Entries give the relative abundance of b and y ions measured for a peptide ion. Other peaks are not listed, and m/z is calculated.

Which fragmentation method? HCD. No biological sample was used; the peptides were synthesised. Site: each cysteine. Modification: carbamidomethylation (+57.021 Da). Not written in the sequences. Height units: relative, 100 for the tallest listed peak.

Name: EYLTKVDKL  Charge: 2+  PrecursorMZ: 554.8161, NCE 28
132.10 19 y1
260.20 28 y2
293.11 62 b2
352.22 5 y6²⁺
375.22 17 y3
406.20 13 b3
408.76 23 y7²⁺
474.29 22 y4
489.27 37 b8²⁺
490.29 27 y8²⁺
602.39 38 y5
703.43 99 y6
734.41 6 b6
816.52 100 y7
849.44 16 b7
977.53 19 b8

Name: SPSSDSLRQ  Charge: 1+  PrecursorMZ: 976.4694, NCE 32
303.18 8 y2
416.26 12 y3
474.18 11 b5
503.29 100 y4
561.22 8 b6
792.38 10 y7
830.40 41 b8

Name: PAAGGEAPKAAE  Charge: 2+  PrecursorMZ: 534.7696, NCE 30
148.06 14 y1
169.10 95 b2
219.10 11 y2
240.13 48 b3
290.13 5 y3
297.16 15 b4
354.18 7 b5
386.70 2 y8²⁺
390.21 3 b9²⁺
418.23 5 y4
425.72 30 b10²⁺
450.72 2 y10²⁺
461.24 26 b11²⁺
483.22 18 b6
486.24 3 y11²⁺
515.28 60 y5
554.26 35 b7
586.32 26 y6
651.31 4 b8
715.36 8 y7
772.38 16 y8
779.40 7 b9
829.41 54 y9
850.44 6 b10
900.44 100 y10
921.48 7 b11
971.48 47 y11

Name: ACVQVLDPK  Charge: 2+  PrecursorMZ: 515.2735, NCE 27
147.11 3 y1
232.08 68 b2
244.17 100 y2
331.14 16 b3
359.19 15 y3
399.74 2 y7²⁺
459.20 10 b4
472.28 13 y4
479.75 10 y8²⁺
558.27 13 b5
571.34 19 y5
671.35 5 b6
699.40 42 y6
786.38 6 b7
798.47 64 y7
958.50 1 y8

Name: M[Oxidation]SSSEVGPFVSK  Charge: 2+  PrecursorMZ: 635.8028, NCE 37
147.11 18 y1
234.14 73 y2
235.07 85 b2
322.11 10 b3
333.21 36 y3
409.14 2 b4
480.28 7 y4
538.18 4 b5
577.33 41 y5
634.36 100 y6
637.25 1 b6
694.27 2 b7
733.42 42 y7
862.47 14 y8
949.50 21 y9
1036.53 17 y10
1123.56 10 y11

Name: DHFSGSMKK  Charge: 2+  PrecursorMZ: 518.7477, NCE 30
147.11 28 y1
253.09 100 b2
275.21 14 y2
400.16 32 b3
461.23 42 y8²⁺
550.30 5 y5
631.25 7 b6
637.33 37 y6
762.29 6 b7
784.40 72 y7

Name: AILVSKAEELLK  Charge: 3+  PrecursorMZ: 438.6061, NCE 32
147.11 54 y1
185.13 71 b2
260.20 25 y2
298.21 7 b3
373.28 13 y3
415.75 27 y7²⁺
459.27 92 y8²⁺
484.31 2 b5
502.32 16 y4
508.80 54 y9²⁺
565.34 57 y10²⁺
621.89 2 y11²⁺
631.37 20 y5
702.40 88 y6
830.50 23 y7
917.53 100 y8
1016.60 9 y9

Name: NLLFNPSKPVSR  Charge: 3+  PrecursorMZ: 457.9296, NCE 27
175.12 3 y1
228.13 23 b2
229.64 8 y4²⁺
262.15 2 y2
293.69 1 y5²⁺
341.22 9 b3
361.22 2 y3
385.73 52 y7²⁺
442.75 39 y8²⁺
458.27 74 y4
516.29 64 y9²⁺
572.83 100 y10²⁺
586.37 6 y5
629.37 8 y11²⁺
673.40 7 y6
770.45 50 y7
884.49 11 y8
1031.56 1 y9

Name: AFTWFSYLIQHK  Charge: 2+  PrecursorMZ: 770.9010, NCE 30
147.11 6 y1
219.11 38 b2
284.17 30 y2
320.16 39 b3
412.23 22 y3
444.75 1 y7²⁺
506.24 7 b4
518.28 6 y8²⁺
525.31 23 y4
611.32 16 y9²⁺
638.40 21 y5
661.85 24 y10²⁺
735.38 7 y11²⁺
801.46 30 y6
888.49 83 y7
1035.56 100 y8
1221.64 32 y9
1322.69 22 y10

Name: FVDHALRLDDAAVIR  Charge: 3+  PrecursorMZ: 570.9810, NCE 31
175.12 23 y1
247.14 21 b2
288.20 3 y2
362.17 7 b3
387.27 4 y3
420.23 6 b7²⁺
458.31 7 y4
476.77 2 b8²⁺
499.23 4 b4
514.80 7 y9²⁺
529.35 25 y5
534.29 9 b9²⁺
570.27 4 b5
591.80 7 b10²⁺
606.86 49 y11²⁺
627.32 3 b11²⁺
644.37 11 y6
662.84 6 b12²⁺
675.39 53 y12²⁺
712.37 2 b13²⁺
732.90 100 y13²⁺
759.40 3 y7
782.43 14 y14²⁺
872.48 2 y8

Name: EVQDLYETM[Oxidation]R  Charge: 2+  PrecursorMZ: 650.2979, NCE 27
175.12 5 y1
229.12 15 b2
322.15 6 y2
357.18 14 b3
358.16 5 y5²⁺
414.70 2 y6²⁺
423.20 28 y3
472.20 14 b4
536.24 18 y8²⁺
552.24 59 y4
585.29 8 b5
585.78 2 y9²⁺
715.31 100 y5
748.35 2 b6
828.39 24 y6
943.42 47 y7
1071.48 24 y8

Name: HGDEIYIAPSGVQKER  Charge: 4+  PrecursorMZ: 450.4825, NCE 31
175.12 5 y1
195.09 2 b2
300.83 2 y8³⁺
304.16 1 y2
310.11 2 b3
358.71 4 y6²⁺
402.22 10 y7²⁺
432.26 4 y3
439.16 11 b4
450.75 100 y8²⁺
486.27 14 y9²⁺
542.81 2 y10²⁺
552.24 16 b5
560.32 8 y4
659.38 2 y5
715.30 13 b6
716.40 11 y6
803.44 23 y7
828.39 2 b7
900.49 5 y8
971.53 1 y9

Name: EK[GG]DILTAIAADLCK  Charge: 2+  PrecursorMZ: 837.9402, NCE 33
147.11 6 y1
307.14 36 y2
372.19 20 b2
420.23 27 y3
443.24 2 b7²⁺
487.21 17 b3
535.25 22 y4
600.30 9 b4
606.29 30 y5
677.33 66 y6
713.38 8 b5
773.42 4 y13²⁺
790.41 38 y7
814.43 3 b6
861.45 48 y8
885.47 7 b7
962.50 100 y9
998.55 5 b8
1069.59 2 b9
1075.58 78 y10
1188.67 23 y11
1255.65 2 b11
1303.69 42 y12